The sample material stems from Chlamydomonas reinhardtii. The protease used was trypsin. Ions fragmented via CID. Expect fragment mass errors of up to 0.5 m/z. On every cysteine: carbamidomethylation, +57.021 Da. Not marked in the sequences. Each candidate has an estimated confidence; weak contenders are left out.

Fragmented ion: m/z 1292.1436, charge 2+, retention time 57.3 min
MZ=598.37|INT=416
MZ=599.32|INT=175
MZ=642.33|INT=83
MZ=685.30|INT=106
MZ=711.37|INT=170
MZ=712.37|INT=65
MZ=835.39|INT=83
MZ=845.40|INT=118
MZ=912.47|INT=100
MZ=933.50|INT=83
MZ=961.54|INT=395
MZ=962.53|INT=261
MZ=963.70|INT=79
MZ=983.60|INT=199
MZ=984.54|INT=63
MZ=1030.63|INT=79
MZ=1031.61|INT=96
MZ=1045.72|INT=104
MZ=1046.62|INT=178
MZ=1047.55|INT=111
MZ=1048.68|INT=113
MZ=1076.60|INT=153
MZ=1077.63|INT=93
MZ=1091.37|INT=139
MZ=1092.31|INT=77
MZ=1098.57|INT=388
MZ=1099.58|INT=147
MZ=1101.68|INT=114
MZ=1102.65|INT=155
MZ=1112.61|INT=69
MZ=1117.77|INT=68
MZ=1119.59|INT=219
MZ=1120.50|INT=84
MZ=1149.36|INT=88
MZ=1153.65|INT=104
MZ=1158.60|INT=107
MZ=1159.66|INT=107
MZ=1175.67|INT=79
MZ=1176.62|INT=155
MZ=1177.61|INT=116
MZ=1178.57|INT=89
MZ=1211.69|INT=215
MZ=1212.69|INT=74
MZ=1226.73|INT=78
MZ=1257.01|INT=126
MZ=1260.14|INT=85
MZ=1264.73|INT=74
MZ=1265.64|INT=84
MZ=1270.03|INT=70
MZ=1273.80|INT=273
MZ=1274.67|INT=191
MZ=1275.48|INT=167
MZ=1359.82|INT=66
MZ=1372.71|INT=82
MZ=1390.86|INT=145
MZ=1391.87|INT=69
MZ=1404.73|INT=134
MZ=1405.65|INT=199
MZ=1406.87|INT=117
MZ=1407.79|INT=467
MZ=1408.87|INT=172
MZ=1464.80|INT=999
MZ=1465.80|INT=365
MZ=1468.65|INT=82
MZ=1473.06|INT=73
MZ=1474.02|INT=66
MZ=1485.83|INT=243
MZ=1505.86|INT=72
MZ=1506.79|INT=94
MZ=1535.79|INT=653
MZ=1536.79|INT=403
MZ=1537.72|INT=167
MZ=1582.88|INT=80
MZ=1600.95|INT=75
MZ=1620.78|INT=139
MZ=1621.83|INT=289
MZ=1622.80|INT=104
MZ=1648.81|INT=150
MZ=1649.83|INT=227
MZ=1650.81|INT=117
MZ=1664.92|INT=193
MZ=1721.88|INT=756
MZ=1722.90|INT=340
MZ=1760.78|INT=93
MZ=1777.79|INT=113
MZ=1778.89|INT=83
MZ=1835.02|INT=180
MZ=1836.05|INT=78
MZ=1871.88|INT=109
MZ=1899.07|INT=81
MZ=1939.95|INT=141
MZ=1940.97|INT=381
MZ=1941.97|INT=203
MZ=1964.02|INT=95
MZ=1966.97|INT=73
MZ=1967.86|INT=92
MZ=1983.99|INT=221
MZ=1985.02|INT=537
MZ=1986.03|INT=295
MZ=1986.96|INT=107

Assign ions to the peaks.
y14: 1464.80
y17: 1721.88
y15: 1535.79
y13: 1407.79
y15 isotope: 1536.79
y10: 1098.57
y14 isotope: 1465.80
y17 isotope: 1722.90
b12: 1273.80
b14: 1485.83
b10: 1119.59
y11: 1211.69
y9: 983.60
y16: 1664.92
b12 isotope: 1274.67
y18: 1835.02
y20++: 1046.62
y13 isotope: 1408.87
b11: 1176.62
b10-NH3: 1102.65
y10 isotope: 1099.58
b7-NH3: 845.40
b11 isotope: 1177.61
b9: 1048.68
b11-NH3: 1159.66
b11-H2O: 1158.60
y5: 685.30
y8: 912.47
b9-NH3: 1031.61
y19: 1964.02
b10 isotope: 1120.50
b13: 1372.71
b19: 1899.07
b15-H2O: 1582.88
b9-H2O: 1030.63
y18 isotope: 1836.05
b15: 1600.95
y11 isotope: 1212.69
y9 isotope: 984.54

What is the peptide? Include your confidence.
TYNLQEIGEAGPVIDAGGIFEYAR, 0.99